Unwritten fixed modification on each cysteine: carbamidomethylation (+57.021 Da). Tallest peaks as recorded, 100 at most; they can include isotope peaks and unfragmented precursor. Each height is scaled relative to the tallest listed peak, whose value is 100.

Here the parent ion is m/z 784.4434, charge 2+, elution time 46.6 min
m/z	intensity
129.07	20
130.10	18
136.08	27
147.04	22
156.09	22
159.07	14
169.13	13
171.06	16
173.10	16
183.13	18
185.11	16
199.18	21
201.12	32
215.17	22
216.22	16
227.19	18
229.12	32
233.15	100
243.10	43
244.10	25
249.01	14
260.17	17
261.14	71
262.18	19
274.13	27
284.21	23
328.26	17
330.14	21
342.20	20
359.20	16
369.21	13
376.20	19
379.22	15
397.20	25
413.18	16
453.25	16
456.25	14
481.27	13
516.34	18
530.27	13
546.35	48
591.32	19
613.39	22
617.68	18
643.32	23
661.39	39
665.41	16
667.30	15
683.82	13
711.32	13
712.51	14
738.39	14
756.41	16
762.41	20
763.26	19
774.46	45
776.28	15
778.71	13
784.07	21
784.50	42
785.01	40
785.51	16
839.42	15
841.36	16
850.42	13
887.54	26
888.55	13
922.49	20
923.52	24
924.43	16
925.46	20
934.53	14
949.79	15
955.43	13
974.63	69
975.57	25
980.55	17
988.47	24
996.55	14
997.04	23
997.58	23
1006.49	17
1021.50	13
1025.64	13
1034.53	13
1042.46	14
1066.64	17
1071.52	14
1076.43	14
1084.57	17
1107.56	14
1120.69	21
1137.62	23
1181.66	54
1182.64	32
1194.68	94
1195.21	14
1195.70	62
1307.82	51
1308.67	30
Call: IFLGYSLIDGLQTK [0.99]
Mods: none | Molecular formula: C74H118N16O21 | Precursor mass error: +4.1 ppm | Explained intensity: 34% | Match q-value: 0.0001 | Species: Nitrosopumilus maritimus | Neutral mass: 1566.872 Da
Peak labels:
- 136.08: immonium Y
- 147.04: y1
- 233.15: a2
- 243.10: b2-18
- 261.14: b2
- 359.20: y3-17
- 376.20: y3
- 413.18: b4-18
- 546.35: y5
- 661.39: y6
- 756.41: y7-18
- 774.46: y7
- 887.54: y8
- 888.55: y8+i
- 974.63: y9
- 975.57: y9+i
- 1137.62: y10
- 1194.68: y11
- 1307.82: y12
- 1308.67: y12+i

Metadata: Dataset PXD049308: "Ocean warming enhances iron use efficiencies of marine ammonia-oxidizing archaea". This sample is of Nitrosopumilus maritimus SCM1 origin. Sample conditions: strain: SCM1; material: whole cells; medium: trace metal clean medium with 1 mM ammonia. Proteins were digested with trypsin. Measured on Orbitrap Fusion. Fragment masses are of low resolution, good to about 0.5 m/z.